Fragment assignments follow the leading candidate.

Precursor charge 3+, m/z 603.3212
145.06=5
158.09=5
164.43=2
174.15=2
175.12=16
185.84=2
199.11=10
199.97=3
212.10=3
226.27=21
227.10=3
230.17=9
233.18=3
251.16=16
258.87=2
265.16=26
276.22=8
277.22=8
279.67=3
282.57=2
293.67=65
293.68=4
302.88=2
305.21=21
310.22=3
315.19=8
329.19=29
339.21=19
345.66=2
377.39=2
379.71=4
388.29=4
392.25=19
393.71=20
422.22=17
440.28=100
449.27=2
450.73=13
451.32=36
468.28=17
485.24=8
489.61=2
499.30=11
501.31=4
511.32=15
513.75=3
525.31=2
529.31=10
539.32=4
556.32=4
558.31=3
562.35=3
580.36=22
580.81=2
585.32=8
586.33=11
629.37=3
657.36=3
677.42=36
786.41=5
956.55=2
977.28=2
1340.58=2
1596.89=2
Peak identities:
* 451.32 = y1 +K(+304.21)
* 580.36 = y2 +E
* 677.42 = y3 +P
* 339.21 = y3++
* 392.25 = b1 +(+304.21)-S
* 529.31 = b2 +H
* 265.16 = b2++
* 586.33 = b3 +G
* 293.67 = b3++
* 657.36 = b4 +A
* 329.19 = b4++
* 786.41 = b5 +E
* 393.71 = b5++
* 422.22 = b6++ +G
* 450.73 = b7++ +G
* 562.35 = y2-H2O
* 485.24 = b8-H2O++
* 513.75 = b9-H2O++
* 501.31 = a2
* 629.37 = a4
* 145.06 = int(GS)
* 199.11 = int(PE-CO)
* 227.10 = int(PE)
* 305.21 = whole tag
Proposed peptide: (+304.21)-SHGAEGGSGSPEK(+304.21) - very high, 99%
Modifications: a TMTpro tag on the N-terminus and a TMTpro tag on K13 | Monoisotopic mass: 1806.9357 Da | Bond coverage: 10 of 12 | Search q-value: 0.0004 | From protein: Ubiquitin carboxyl-terminal hydrolase MINDY-1 (Mindy1, Q5BJQ2) | Position in protein: 387-399 | Species: Rattus norvegicus | Precursor neutral mass: 1806.942 Da | Residues the ladder does not order: S8-S10

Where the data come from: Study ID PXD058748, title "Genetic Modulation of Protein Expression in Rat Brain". The specimen is from Rattus norvegicus. Sample details: material: whole brain. Proteolytic enzyme: trypsin. Acquisition: HCD on Orbitrap Fusion.